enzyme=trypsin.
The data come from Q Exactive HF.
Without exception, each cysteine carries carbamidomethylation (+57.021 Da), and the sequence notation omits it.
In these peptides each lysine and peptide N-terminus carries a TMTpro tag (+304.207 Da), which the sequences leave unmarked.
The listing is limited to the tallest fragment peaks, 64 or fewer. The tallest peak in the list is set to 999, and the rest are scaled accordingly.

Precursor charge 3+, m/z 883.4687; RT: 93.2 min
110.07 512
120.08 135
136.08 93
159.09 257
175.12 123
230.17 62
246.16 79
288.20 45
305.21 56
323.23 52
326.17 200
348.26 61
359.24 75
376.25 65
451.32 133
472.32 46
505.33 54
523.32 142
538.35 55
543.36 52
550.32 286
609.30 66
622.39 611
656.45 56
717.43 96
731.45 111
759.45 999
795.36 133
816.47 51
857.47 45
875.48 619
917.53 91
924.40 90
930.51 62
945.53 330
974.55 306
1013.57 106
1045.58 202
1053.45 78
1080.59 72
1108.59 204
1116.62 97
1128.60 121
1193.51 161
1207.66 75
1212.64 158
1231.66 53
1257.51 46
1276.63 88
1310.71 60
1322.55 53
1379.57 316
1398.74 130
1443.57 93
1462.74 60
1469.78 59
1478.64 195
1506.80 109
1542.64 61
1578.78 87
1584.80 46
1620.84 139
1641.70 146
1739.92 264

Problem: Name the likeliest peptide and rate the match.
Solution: {"GSTPLDVAAASVM[+15.9949]DNNELALALR": "secure"}

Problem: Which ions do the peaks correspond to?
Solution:
y1 175.12
y2 288.20
cleaved tag 305.21
int(PLD) 326.17
y3 359.24
y4 472.32
y5 543.36
b3 550.32
y6 656.45
b6-H2O 857.47
b6 875.48
b7 974.55
y9 1013.57
b8 1045.58
b9 1116.62
y10 1128.60
y12-CH4SO 1310.71

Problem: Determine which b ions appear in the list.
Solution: b3, b6, b7, b8 and b9.